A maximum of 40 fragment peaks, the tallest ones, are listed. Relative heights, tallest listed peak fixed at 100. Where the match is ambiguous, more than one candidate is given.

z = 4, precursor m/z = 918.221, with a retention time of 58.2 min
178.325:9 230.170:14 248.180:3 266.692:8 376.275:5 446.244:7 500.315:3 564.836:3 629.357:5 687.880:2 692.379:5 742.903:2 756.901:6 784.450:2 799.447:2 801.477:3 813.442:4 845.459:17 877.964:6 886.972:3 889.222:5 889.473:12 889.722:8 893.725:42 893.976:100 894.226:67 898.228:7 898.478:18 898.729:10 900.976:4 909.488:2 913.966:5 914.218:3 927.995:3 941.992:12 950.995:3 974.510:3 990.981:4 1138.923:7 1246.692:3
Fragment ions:
376.275	y1+ +K[TMT6plex]
266.692	y2++ +R
801.477	y5+ +GPD
1246.692	y10+
687.880	y11++ +Q
845.459	y14++ +PFA
909.488	y15++ +Q
446.244	b2+ +[TMT6plex]-SE
500.315	b5++ +PVK[TMT6plex]
564.836	b6++ +E
629.357	b7++ +E
990.981	b13++
784.450	y5-NH3+
900.976	y15-NH3++
692.379	b9-H3PO4++
756.901	b10-H3PO4++
813.442	b11-H3PO4++
877.964	b12-H3PO4++
941.992	b13-H3PO4++
893.725	prec-H3PO4++++
913.966	prec-NH3++++
230.170	whole tag
893.976	prec-H3PO4++++ isotope
894.226	prec-H3PO4++++ 2nd isotope
914.218	prec-NH3++++ isotope
Leading candidate: [TMT6plex]-SEPVK[TMT6plex]EEGS[Phospho]ELEQPFAQATSSVGPDRK[TMT6plex]
Confidence: 99%
Alternative assignments: n/a
Modifications: a TMT 6/10/11-plex tag on the N-terminus, a TMT 6/10/11-plex tag on K5, phosphorylation on S9 and a TMT 6/10/11-plex tag on K27
Theoretical neutral mass: 3668.8543 Da
Backbone bonds with an ion: 11 of 26
Measured neutral mass: 3668.855 Da

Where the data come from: Species: Mus musculus. Proteolysis was carried out with trypsin. These spectra were measured on Orbitrap Fusion Lumos.